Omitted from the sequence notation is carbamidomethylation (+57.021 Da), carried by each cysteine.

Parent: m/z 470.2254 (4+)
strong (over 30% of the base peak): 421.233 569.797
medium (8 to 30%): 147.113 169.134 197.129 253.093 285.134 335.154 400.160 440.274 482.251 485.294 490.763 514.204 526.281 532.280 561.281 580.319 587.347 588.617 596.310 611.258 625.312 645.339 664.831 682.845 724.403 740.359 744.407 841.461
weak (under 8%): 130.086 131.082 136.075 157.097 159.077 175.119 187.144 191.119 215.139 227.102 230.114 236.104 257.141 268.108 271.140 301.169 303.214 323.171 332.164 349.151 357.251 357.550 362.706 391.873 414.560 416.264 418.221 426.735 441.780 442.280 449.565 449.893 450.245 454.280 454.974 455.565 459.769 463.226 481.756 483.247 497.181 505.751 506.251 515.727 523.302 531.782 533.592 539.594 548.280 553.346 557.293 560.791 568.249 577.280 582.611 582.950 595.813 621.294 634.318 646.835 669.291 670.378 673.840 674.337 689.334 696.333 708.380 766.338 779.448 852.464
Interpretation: [Carbamyl]-AFHDPESAQQHFHRK
Conf.: 99%
Competing matches: none
PTMs: carbamylation on the N-terminus
Chemical formula: C82H116N28O24
Matched intensity: 34%
Bonds covered: 14 of 14
Protein match: E3 SUMO-protein ligase ZNF451 (ZNF451, Q9Y4E5)
Position in protein: 797-811
Observed mass: 1876.872 Da
Fragment matches: 147.113 [y1], 303.214 [y2], 440.274 [y3], 587.347 [y4], 724.403 [y5], 362.706 [y5^2+], 852.464 [y6], 426.735 [y6^2+], 490.763 [y7^2+], 526.281 [y8^2+], 569.797 [y9^2+], 634.318 [y10^2+], 682.845 [y11^2+], 455.565 [y11^3+], 740.359 [y12^2+], 539.594 [y13^3+], 588.617 [y14^3+], 514.204 [b4], 611.258 [b5], 130.086 [y1-NH3], 418.221 [y6-NH3^2+], 482.251 [y7-NH3^2+], 560.791 [y9-H2O^2+], 561.281 [y9-NH3^2+], 625.312 [y10-H2O^2+], 673.840 [y11-H2O^2+], 674.337 [y11-NH3^2+], 400.160 [internal-FHD]

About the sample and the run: The sample was prepared from Homo sapiens. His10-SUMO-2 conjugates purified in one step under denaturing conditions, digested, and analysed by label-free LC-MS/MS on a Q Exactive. Sample details: strain: U2OS; treatment: hydroxyurea; time: 24 h; extract: His10-SUMO-2 conjugate purification (denaturing). Digestion enzyme: trypsin. Ion dissociation was performed by HCD.